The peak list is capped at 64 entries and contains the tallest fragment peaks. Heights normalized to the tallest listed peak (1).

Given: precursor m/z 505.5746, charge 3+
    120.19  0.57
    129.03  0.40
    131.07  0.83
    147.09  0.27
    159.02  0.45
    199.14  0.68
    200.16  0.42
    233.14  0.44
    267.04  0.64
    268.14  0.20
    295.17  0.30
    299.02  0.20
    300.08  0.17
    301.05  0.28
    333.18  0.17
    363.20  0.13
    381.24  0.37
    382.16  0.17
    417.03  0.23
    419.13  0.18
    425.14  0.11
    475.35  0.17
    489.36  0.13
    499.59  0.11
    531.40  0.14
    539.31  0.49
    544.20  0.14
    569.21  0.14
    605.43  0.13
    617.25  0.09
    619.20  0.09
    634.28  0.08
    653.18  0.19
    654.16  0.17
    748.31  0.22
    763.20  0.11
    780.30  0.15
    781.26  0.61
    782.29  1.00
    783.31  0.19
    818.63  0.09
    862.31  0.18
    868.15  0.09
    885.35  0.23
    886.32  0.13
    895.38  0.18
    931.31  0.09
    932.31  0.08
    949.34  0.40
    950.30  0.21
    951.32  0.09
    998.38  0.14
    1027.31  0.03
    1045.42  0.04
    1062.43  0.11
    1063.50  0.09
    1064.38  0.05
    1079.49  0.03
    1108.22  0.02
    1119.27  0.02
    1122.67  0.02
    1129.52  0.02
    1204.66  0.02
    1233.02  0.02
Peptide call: SAFFLSNGM[Oxidation]YPHK
Probability: 99%
Mods: oxidation on M9
Theoretical neutral mass: 1513.7024 Da
Share of listed intensity explained: 37%
Order not fixed by the main ion series: S1-A2, G8-M9, P11-H12
Ion assignments: 131.07 -> a2; 120.19 -> Imm-F; 159.02 -> b2; 949.34 -> y8; 129.03 -> y1-H2O; 381.24 -> y3; 147.09 -> y1; 748.31 -> y6; 950.30 -> y8 iso1; 653.18 -> b6; 862.31 -> y7; 475.35 -> y8 2+; 544.20 -> y4; 605.43 -> y10 2+; 363.20 -> y3-H2O; 425.14 -> a4; 1062.43 -> y9; 499.59 -> precursor-H2O 3+; 1063.50 -> y9 iso1; 1045.42 -> y9-NH3

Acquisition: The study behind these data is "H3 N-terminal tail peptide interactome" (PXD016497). The sample material stems from Xenopus laevis. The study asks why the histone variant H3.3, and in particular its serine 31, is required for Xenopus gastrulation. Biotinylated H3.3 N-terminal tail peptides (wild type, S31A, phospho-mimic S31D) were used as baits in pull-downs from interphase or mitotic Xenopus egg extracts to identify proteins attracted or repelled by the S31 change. Experimental condition: material: egg extract; extract: biotinylated H3.3 N-terminal tail peptide pull-down, streptavidin beads. The digestion used trypsin. The measurements used Orbitrap Fusion as the mass spectrometer and HCD for fragmentation. Fragment m/z values are accurate only to about 0.5.